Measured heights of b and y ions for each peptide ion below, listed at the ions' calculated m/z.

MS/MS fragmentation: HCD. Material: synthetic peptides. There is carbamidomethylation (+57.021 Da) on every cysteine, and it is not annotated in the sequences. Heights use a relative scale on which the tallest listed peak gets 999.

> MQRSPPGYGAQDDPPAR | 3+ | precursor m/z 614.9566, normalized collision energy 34
(175.119, 83) "y1"
(220.634, 54) "y4++"
(246.156, 10) "y2"
(252.123, 8) "b4++"
(300.650, 46) "b5++"
(343.209, 76) "y3"
(349.176, 13) "b6++"
(377.687, 17) "b7++"
(399.691, 9) "y7++"
(416.207, 40) "b3"
(440.262, 999) "y4"
(459.219, 27) "b8++"
(487.729, 71) "b9++"
(503.239, 50) "b4"
(523.248, 39) "b10++"
(555.289, 57) "y5"
(600.292, 13) "b5"
(670.315, 81) "y6"
(697.345, 8) "b6"
(754.366, 162) "b7"
(792.382, 15) "y15++"
(798.374, 96) "y7"
(856.411, 8) "y16++"
(869.411, 20) "y8"
(917.430, 77) "b8"
(926.433, 56) "y9"
(974.451, 101) "b9"
(1045.488, 71) "b10"
(1146.517, 17) "y11"
(1243.570, 7) "y12"
(1403.601, 10) "b13"

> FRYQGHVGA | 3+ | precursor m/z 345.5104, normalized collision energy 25
(147.076, 384) "y2"
(152.592, 94) "b2++"
(234.124, 16) "b3++"
(246.145, 175) "y3"
(298.153, 35) "b4++"
(304.177, 987) "b2"
(366.177, 91) "y7++"
(383.204, 105) "y4"
(395.193, 999) "b6++"
(440.225, 747) "y5"
(444.228, 899) "y8++"
(444.727, 539) "b7++"
(467.240, 243) "b3"
(473.238, 331) "b8++"
(568.284, 116) "y6"
(595.299, 56) "b4"
(652.320, 315) "b5"
(731.347, 76) "y7"
(789.379, 271) "b6"

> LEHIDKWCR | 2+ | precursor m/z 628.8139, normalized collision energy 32
(175.119, 216) "y1"
(243.134, 46) "b2"
(335.150, 57) "y2"
(380.193, 439) "b3"
(439.221, 18) "y6++"
(493.277, 58) "b4"
(507.751, 999) "y7++"
(521.229, 113) "y3"
(572.272, 163) "y8++"
(608.304, 69) "b5"
(649.324, 337) "y4"
(764.351, 648) "y5"
(877.435, 555) "y6"
(1014.494, 159) "y7"
(1082.509, 36) "b8"
(1143.536, 19) "y8"

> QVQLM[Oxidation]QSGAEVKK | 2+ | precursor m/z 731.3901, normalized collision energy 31
(147.113, 577) "y1"
(228.134, 550) "b2"
(275.208, 578) "y2"
(356.193, 474) "b3"
(617.827, 409) "y11++"
(631.377, 366) "y6"
(718.409, 535) "y7"
(846.468, 429) "y8"
(993.503, 999) "y9"
(1106.587, 560) "y10"
(1234.646, 671) "y11"

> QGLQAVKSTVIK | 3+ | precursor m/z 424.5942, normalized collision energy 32
(147.113, 999) "y1"
(186.087, 44) "b2"
(260.197, 441) "y2"
(299.171, 360) "b3"
(338.224, 220) "y6++"
(359.265, 100) "y3"
(387.758, 138) "y7++"
(423.276, 371) "y8++"
(427.230, 54) "b4"
(460.313, 115) "y4"
(487.306, 128) "y9++"
(498.267, 57) "b5"
(543.848, 43) "y10++"
(547.345, 712) "y5"
(572.358, 99) "y11++"
(675.440, 583) "y6"
(774.508, 120) "y7"
(845.545, 139) "y8"
(973.604, 14) "y9"

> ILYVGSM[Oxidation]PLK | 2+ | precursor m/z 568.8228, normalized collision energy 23
(147.113, 27) "y1"
(227.175, 629) "b2"
(260.197, 2) "y2"
(357.250, 52) "y3"
(374.207, 6) "y7++"
(390.239, 284) "b3"
(455.739, 258) "y8++"
(489.307, 75) "b4"
(504.285, 12) "y4"
(512.281, 59) "y9++"
(546.329, 12) "b5"
(591.317, 54) "y5"
(633.361, 2) "b6"
(648.339, 590) "y6"
(747.407, 395) "y7"
(780.396, 14) "b7"
(877.449, 2) "b8"
(910.470, 999) "y8"
(990.533, 12) "b9"
(1023.554, 93) "y9"

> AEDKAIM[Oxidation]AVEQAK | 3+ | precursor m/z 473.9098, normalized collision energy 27
(147.113, 79) "y1"
(201.087, 317) "b2"
(218.150, 75) "y2"
(287.663, 31) "y5++"
(316.114, 12) "b3"
(346.208, 52) "y3"
(388.186, 127) "b7++"
(396.700, 65) "y7++"
(423.705, 44) "b8++"
(444.209, 68) "b4"
(453.242, 51) "y8++"
(473.239, 41) "b9++"
(475.251, 354) "y4"
(515.246, 83) "b5"
(552.808, 115) "y10++"
(574.320, 289) "y5"
(610.321, 999) "y11++"
(628.330, 177) "b6"
(645.357, 558) "y6"
(674.842, 397) "y12++"
(775.365, 64) "b7"
(792.392, 172) "y7"
(846.403, 114) "b8"
(905.476, 89) "y8"
(976.513, 120) "y9"
(1074.514, 9) "b10"

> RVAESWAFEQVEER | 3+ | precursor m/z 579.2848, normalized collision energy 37
(175.119, 548) "y1"
(228.632, 20) "b4++"
(256.177, 26) "b2"
(266.640, 15) "y4++"
(304.162, 673) "y2"
(327.214, 90) "b3"
(330.669, 7) "y5++"
(365.188, 76) "b6++"
(400.706, 50) "b7++"
(433.204, 514) "y3"
(456.257, 390) "b4"
(468.725, 8) "y7++"
(504.243, 17) "y8++"
(532.273, 598) "y4"
(543.289, 698) "b5"
(660.331, 737) "y5"
(729.368, 665) "b6"
(789.374, 739) "y6"
(790.373, 199) "y13++"
(800.405, 999) "b7"
(936.442, 536) "y7"
(947.473, 170) "b8"
(1007.479, 177) "y8"
(1076.516, 75) "b9"
(1204.575, 30) "b10"

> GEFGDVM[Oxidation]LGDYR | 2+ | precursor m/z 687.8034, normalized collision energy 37
(175.119, 100) "y1"
(187.071, 181) "b2"
(334.140, 22) "b3"
(338.182, 999) "y2"
(385.679, 9) "y6++"
(435.213, 10) "y7++"
(453.209, 27) "y3"
(506.188, 15) "b5"
(510.231, 174) "y4"
(605.257, 4) "b6"
(623.315, 223) "y5"
(770.350, 170) "y6"
(869.419, 85) "y7"
(984.445, 47) "y8"
(1041.467, 110) "y9"
(1188.535, 21) "y10"

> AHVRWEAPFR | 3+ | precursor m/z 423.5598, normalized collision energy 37
(175.119, 549) "y1"
(209.103, 500) "b2"
(210.124, 91) "y3++"
(232.640, 38) "b4++"
(245.642, 5) "y4++"
(308.172, 45) "b3"
(322.187, 133) "y2"
(325.680, 11) "b5++"
(390.201, 166) "b6++"
(419.240, 486) "y3"
(425.720, 30) "b7++"
(464.273, 51) "b4"
(474.246, 21) "b8++"
(481.254, 196) "y7++"
(490.277, 423) "y4"
(530.788, 999) "y8++"
(599.317, 143) "y9++"
(619.320, 164) "y5"
(650.352, 24) "b5"
(779.395, 113) "b6"
(805.399, 271) "y6"
(850.432, 21) "b7"

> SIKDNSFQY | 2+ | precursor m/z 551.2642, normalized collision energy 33
(182.081, 999) "y1"
(201.123, 192) "b2"
(310.140, 240) "y2"
(323.164, 73) "b6++"
(329.218, 25) "b3"
(396.698, 26) "b7++"
(444.245, 130) "b4"
(457.208, 19) "y3"
(460.727, 8) "b8++"
(558.288, 135) "b5"
(645.320, 776) "b6"
(658.283, 24) "y5"
(792.389, 258) "b7"
(901.405, 282) "y7"
(920.447, 112) "b8"